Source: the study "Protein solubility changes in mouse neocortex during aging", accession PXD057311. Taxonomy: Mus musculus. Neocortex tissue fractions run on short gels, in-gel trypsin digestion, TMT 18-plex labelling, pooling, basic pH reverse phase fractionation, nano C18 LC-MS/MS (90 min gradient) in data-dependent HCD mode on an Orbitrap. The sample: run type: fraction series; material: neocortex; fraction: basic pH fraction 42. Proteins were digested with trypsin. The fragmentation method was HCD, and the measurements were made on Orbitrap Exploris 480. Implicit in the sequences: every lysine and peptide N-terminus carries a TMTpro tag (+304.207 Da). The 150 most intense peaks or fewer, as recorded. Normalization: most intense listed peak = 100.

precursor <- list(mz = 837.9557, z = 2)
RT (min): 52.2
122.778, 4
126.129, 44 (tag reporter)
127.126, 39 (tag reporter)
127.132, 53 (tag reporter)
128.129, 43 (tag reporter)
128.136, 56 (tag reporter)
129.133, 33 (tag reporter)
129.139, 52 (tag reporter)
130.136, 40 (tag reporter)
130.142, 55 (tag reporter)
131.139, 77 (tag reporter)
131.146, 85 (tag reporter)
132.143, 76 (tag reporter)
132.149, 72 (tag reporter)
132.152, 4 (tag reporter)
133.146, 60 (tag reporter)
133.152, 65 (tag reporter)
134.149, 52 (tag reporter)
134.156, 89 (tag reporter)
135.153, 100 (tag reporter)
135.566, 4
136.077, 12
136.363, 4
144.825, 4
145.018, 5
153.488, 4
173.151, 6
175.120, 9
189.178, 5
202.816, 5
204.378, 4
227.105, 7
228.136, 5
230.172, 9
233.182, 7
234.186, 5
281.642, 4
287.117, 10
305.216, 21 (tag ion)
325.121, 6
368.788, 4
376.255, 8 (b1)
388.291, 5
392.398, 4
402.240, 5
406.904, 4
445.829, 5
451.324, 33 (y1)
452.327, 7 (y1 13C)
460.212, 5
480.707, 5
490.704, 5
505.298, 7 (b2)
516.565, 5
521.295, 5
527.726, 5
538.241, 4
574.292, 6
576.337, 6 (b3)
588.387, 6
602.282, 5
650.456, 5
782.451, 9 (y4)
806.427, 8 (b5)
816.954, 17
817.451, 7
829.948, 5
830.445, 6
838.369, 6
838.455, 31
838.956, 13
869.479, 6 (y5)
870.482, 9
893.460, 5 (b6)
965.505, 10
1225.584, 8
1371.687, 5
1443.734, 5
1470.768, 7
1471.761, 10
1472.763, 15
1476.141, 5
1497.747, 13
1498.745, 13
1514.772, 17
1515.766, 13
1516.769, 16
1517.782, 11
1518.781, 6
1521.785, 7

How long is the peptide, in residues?
10 residues.

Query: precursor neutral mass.
1673.897 Da, where the mass equals 2 times (m/z − 1.00728).

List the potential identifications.
1. AEATESAMEK (confidence 0.99)

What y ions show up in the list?
y1, y4 and y5.

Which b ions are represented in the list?
b1, b2, b3, b5 and b6.